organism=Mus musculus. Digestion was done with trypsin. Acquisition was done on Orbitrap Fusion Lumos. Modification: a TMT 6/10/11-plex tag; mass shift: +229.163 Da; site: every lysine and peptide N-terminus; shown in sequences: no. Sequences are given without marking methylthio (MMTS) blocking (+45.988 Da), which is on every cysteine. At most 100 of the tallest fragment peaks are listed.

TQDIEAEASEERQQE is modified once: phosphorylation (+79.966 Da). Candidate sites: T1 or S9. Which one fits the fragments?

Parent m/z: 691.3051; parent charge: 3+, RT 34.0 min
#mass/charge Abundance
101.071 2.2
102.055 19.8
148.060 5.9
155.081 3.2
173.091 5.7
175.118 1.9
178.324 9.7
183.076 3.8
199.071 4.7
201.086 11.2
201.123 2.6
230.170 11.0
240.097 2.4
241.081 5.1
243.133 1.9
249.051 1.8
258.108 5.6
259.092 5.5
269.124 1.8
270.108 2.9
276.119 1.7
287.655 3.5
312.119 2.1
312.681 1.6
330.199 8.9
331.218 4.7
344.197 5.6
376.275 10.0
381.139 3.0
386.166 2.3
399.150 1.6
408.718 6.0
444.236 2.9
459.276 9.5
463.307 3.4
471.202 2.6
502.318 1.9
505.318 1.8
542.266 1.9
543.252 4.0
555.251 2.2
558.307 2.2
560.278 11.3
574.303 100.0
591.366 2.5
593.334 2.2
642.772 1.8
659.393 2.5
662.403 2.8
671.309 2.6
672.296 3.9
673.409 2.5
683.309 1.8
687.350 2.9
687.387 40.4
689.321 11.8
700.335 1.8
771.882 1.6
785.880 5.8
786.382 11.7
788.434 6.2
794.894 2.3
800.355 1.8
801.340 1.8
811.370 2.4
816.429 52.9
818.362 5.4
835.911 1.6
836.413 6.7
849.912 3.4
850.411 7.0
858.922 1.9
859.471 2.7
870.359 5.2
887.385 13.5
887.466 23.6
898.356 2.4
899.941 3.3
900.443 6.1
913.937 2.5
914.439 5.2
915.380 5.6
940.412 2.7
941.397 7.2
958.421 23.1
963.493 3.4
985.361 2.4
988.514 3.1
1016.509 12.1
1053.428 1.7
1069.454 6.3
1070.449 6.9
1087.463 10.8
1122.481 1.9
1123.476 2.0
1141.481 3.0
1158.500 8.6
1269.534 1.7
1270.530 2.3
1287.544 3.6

When tested against b3+ at 574.303, b4+ at 687.387 and b5+ at 816.429, the placement at S9 holds and the placement at T1 does not. The site is S9, that is, TQDIEAEAS(ph)EERQQE.

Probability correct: 0.99
Peak identities:
- b3+, 574.30
- b5+, 816.43
- b4+, 687.39
- b6+, 887.47
- y8-H3PO4+, 958.42
- E immonium, 102.06
- y7-H3PO4+, 887.39
- b7+, 1016.51
- y5+, 689.32
- y4+, 560.28
- int. EA, 201.09
- tag ion, 230.17
- y9-H3PO4+, 1087.46
- b2+, 459.28
- y10-H3PO4+, 1158.50
- a5+, 788.43
- y1+, 148.06
- b12-H3PO4++, 785.88
- int. EA-CO, 173.09
- y2-H2O+, 258.11
- y2-NH3+, 259.09
- y6+, 818.36
- b14-H3PO4++ M+1, 914.44
- b1+, 331.22
- y4-NH3+, 543.25
- y5-NH3+, 672.30
- int. EA-H2O, 183.08
- y11-H3PO4+, 1287.54
- b13-H3PO4++, 849.91
- a7+, 988.51
- a6+, 859.47
- y5-H2O+, 671.31
- b14-H3PO4++, 913.94
- a4+, 659.39
- y7+, 985.36
- y3-H2O+, 386.17
- Q immonium, 101.07
- y4-H2O+, 542.27
- int. IE, 243.13
- y6-H2O+, 800.36
- y6-NH3+, 801.34
- y2+, 276.12